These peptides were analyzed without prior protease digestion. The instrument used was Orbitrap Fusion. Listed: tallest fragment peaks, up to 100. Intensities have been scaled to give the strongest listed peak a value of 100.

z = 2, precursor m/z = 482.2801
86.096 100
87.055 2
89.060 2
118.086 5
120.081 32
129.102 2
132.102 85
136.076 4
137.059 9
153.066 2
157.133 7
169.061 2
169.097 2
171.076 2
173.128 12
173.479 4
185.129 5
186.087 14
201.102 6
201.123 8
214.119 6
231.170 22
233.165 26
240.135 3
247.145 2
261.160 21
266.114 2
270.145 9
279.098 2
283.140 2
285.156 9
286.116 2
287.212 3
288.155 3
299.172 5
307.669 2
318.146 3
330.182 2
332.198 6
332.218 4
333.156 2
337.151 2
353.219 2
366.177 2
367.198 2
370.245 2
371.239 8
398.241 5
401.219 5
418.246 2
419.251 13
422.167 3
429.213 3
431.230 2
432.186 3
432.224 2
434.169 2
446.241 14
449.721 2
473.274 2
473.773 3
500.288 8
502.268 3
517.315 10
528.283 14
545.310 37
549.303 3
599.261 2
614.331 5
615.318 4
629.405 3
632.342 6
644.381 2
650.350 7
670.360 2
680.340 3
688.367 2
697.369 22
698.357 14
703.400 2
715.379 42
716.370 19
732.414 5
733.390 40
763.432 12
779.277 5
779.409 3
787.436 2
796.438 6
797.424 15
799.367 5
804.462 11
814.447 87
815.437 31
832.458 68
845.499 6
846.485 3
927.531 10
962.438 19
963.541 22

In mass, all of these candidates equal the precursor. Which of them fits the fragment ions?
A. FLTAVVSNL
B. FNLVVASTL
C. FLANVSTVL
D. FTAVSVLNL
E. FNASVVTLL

Option C.

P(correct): 0.99
Assigned peaks: 132.102 y1 +L | 231.170 y2 +V | 332.218 y3 +T | 419.251 y4 +S | 703.400 y7 +ANV | 261.160 b2 +FL | 332.198 b3 +A | 446.241 b4 +N | 545.310 b5 +V | 632.342 b6 +S | 733.390 b7 +T | 832.458 b8 +V | 429.213 b4-NH3 | 528.283 b5-NH3 | 614.331 b6-H2O | 615.318 b6-NH3 | 715.379 b7-H2O | 814.447 b8-H2O | 815.437 b8-NH3 | 233.165 a2 | 418.246 a4 | 517.315 a5 | 804.462 a8 | 473.274 parent-H2O(2+) | 157.133 internal LA-CO | 173.128 internal TV-CO | 185.129 internal LA | 186.087 internal AN | 201.123 internal TV | 214.119 internal NV | 270.145 internal VST-H2O | 285.156 internal ANV | 288.155 internal VST | 299.172 internal LAN | 398.241 internal LANV | 86.096 imm. L/I | 87.055 imm. N | 120.081 imm. F